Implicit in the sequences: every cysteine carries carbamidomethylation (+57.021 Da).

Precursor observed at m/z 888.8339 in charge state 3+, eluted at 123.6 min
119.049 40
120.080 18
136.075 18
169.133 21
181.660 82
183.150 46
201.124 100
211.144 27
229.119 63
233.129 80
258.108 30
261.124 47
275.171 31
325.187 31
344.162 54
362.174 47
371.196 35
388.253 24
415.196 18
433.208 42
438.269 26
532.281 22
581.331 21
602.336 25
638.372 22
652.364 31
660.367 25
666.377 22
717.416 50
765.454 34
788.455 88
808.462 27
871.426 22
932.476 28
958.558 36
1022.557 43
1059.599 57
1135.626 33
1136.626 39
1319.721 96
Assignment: DIVGPVAIEQLPIPYTAVATDLLAGK
Confidence: 0.99
Mods: none
Chemical formula: C123H202N28O37
Calculated mass: 2663.4786 Da
Precursor error: +0.5 ppm
Backbone bonds with an ion: 13 of 25
Protein match: Uncharacterized NTE family protein Rv1063c (Rv1063c, P9WIY9)
Peak identities:
119.049 40 ?
120.080 18 ?
136.075 18 imm(Y)
169.133 21 ?
181.660 82 ?
183.150 46 internal-LP-CO
201.124 100 a2+
211.144 27 internal-LP
229.119 63 b2+
233.129 80 internal-PY-CO
258.108 30 internal-EQ
261.124 47 internal-PY
275.171 31 y3+
325.187 31 internal-GPVA
344.162 54 internal-PYT-H2O
362.174 47 internal-PYT
371.196 35 ?
388.253 24 y4+
415.196 18 ?
433.208 42 internal-PYTA
438.269 26 ?
532.281 22 internal-PYTAV
581.331 21 b6+
602.336 25 ?
638.372 22 ?
652.364 31 b7+
660.367 25 y13++
666.377 22 ?
717.416 50 y7+
765.454 34 b8+
788.455 88 y8+
808.462 27 ?
871.426 22 ?
932.476 28 ?
958.558 36 y10+
1022.557 43 b10+
1059.599 57 y11+
1135.626 33 b11+
1136.626 39 b11+ iso1
1319.721 96 y13+

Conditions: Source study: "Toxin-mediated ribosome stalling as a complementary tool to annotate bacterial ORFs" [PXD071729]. organism=Mycobacterium tuberculosis H37Rv. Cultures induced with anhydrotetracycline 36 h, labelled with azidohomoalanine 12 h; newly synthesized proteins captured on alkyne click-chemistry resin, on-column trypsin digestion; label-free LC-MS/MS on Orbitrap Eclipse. Protease for the digest: trypsin. Measurements were performed with Orbitrap Eclipse as the instrument.